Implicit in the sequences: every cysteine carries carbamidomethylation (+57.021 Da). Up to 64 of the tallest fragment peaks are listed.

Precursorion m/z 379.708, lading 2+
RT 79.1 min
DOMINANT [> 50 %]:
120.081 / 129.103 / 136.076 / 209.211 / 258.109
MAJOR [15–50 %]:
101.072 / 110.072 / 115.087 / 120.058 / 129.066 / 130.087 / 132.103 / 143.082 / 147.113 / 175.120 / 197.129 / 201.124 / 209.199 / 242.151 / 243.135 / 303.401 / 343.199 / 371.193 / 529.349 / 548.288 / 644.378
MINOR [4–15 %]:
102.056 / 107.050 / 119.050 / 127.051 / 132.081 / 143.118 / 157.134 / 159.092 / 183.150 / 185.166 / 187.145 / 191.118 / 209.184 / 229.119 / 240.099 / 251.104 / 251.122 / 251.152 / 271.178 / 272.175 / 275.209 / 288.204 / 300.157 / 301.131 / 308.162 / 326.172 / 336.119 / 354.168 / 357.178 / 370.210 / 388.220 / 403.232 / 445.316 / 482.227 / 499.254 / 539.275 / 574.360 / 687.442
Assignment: AADLQQL [highly likely]
Modifications: none; Molecular formula: C32H55N9O12; Calculated mass: 757.3970 Da; Share of listed intensity explained: 30%; Bonds covered: 5 of 6; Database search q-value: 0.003; Protein match: Enoyl-CoA delta isomerase 1, mitochondrial (Dmel\CG4598, Q9VL68); Observed mass: 757.401 Da
Fragment assignments:
  132.103 y1
  388.220 y3
  143.082 b2
  258.109 b3
  371.193 b4
  499.254 b5
  242.151 y2-H2O
  243.135 y2-NH3
  370.210 y3-H2O
  240.099 b3-H2O
  482.227 b5-NH3
  115.087 a2
  343.199 a4
  300.157 int ADL
  357.178 int DLQ
  101.072 Q immonium

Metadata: The sample originates from Drosophila melanogaster. Proteolysis: trypsin. The data were collected using HCD fragmentation.